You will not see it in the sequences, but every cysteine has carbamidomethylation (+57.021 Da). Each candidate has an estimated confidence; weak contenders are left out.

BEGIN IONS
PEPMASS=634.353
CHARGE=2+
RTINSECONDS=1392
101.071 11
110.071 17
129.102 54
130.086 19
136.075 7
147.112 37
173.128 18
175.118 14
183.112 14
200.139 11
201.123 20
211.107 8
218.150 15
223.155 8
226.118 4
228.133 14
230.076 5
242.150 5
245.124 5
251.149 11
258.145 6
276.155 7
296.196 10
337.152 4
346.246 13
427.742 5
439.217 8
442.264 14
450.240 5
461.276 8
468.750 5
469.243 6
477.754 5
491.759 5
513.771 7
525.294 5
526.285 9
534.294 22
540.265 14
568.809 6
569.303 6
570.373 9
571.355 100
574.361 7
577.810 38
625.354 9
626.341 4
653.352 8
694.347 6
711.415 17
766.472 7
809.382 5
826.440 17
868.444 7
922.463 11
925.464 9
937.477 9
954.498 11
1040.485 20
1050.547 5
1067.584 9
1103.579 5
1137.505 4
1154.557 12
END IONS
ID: ISLQDHLDKAK (prob. 99%)
PTMs: none | Backbone bonds with an ion: 10 of 10 | Protein: Hyaluronidase PH-20 (SPAM1, P38567) | Precursor neutral mass: 1266.691 Da | Residues the ladder does not order: none
Annotated peaks: [(129.102, "y1-H2O"), (577.810, "y10(2+)"), (147.112, "y1"), (534.294, "y9(2+)"), (201.123, "b2"), (130.086, "y1-NH3"), (173.128, "a2"), (110.071, "H immonium"), (826.440, "y7"), (711.415, "y6"), (218.150, "y2"), (442.264, "b4"), (183.112, "b2-H2O"), (540.265, "b5-NH3"), (346.246, "y3"), (922.463, "b8"), (954.498, "y8"), (101.071, "Q immonium"), (200.139, "y2-H2O"), (251.149, "internal HL"), (296.196, "b3-H2O"), (1067.584, "y9"), (625.354, "parent-H2O(2+)"), (937.477, "y8-NH3"), (461.276, "y4"), (223.155, "internal HL-CO"), (574.361, "y5"), (694.347, "b6"), (568.809, "y10-H2O(2+)"), (469.243, "y8-NH3(2+)"), (569.303, "y10-NH3(2+)"), (242.150, "internal LQ"), (477.754, "y8(2+)"), (1103.579, "b10-H2O"), (468.750, "y8-H2O(2+)"), (1050.547, "b9"), (525.294, "y9-H2O(2+)")]

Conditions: The origin of the sample is Homo sapiens. Recorded for this sample: material: ejaculated spermatozoa. The digestion used trypsin. Tandem mass spectra were obtained by HCD.